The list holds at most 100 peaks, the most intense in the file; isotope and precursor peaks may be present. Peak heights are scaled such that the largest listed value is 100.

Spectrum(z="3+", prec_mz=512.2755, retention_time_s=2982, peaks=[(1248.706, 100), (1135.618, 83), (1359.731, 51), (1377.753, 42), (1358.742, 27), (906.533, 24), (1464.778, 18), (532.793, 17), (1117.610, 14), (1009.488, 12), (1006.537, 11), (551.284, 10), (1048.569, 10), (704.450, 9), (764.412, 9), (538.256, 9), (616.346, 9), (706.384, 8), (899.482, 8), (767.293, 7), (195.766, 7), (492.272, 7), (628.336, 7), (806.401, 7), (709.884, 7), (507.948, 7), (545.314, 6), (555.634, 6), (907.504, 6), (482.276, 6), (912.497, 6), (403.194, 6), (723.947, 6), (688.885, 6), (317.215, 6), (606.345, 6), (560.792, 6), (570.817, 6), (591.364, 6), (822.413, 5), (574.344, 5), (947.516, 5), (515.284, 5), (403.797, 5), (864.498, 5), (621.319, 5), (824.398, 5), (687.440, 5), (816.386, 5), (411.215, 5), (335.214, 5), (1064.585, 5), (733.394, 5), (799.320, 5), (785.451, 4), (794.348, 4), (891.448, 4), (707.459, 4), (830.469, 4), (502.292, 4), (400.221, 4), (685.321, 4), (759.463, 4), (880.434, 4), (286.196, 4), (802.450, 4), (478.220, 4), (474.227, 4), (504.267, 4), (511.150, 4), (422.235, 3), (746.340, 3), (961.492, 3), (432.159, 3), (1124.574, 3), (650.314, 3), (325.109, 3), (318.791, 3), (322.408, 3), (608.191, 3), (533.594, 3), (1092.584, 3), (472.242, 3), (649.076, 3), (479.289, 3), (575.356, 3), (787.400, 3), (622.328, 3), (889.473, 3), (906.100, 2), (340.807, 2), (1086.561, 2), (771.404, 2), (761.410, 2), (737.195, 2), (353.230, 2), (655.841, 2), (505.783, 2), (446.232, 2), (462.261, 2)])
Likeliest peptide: ASQLAGTSDLLFRR
ID confidence: 0.99
Chemical formula: C66H111N21O21 | Share of listed intensity explained: 45% | Bonds covered: 7 of 13 | Order taken from the database: A1-S2, G6-T7, S8-D9, L11-R14
Matched peaks: 400.22 b4; 532.79 y9^2; 574.34 y4-17; 591.36 y4; 616.35 y11-17^2; 687.44 y5-17; 688.89 y12^2; 704.45 y5; 802.45 y6-17; 889.47 y7-17; 906.53 y7; 1064.59 y9; 1117.61 y10-18; 1135.62 y10; 1248.71 y11; 1358.74 y12-18; 1359.73 y12-17

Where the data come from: Cleaved with trypsin. For these measurements the instrument was timsTOF Pro.